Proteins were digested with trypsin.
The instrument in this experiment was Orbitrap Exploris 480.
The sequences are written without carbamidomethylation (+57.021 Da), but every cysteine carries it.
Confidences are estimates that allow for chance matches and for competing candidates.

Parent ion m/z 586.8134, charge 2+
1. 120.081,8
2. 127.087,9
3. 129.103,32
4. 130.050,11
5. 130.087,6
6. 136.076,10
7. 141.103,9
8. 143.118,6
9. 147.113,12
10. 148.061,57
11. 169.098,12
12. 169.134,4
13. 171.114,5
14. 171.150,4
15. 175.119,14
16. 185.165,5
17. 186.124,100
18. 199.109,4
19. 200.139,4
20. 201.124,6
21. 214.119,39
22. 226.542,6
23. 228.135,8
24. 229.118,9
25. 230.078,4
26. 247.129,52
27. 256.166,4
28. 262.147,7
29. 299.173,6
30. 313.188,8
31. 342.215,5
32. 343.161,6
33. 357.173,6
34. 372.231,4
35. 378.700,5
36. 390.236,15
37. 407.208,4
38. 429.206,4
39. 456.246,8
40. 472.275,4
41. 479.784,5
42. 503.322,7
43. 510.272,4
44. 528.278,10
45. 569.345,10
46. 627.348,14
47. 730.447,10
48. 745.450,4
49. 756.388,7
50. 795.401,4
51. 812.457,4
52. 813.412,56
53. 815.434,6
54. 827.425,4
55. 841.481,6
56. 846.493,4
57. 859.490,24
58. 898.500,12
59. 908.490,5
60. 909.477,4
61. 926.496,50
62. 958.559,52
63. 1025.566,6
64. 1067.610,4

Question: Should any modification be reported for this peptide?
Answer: No, none.

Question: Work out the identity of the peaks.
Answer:
  148.061 y1
  247.129 y2
  429.206 b4
  528.278 b5
  627.348 b6
  756.388 b7
  378.700 b7²⁺
  813.412 b8
  407.208 b8²⁺
  926.496 b9
  1025.566 b10
  130.050 y1-H2O
  229.118 y2-H2O
  510.272 b5-H2O
  795.401 b8-H2O
  908.490 b9-H2O
  909.477 b9-NH3
  898.500 a9

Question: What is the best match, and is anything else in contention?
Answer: KQGDVVEGIVE, 0.99

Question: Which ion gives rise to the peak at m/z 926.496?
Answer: The annotation at m/z 926.496 is b9, which stands for the first 9 residues (KQGDVVEGI), charge 1+.

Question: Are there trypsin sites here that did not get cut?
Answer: The missed-cleavage count is 1, with no cut after K1.

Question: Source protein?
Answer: (E)-4-hydroxy-3-methyl-but-2-enyl pyrophosphate reductase (Ferpe_1885, H9UEJ1), residues 499 to 509.

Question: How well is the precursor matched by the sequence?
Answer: The calculated m/z equals 586.8115; accordingly, the error equals +3.2 ppm.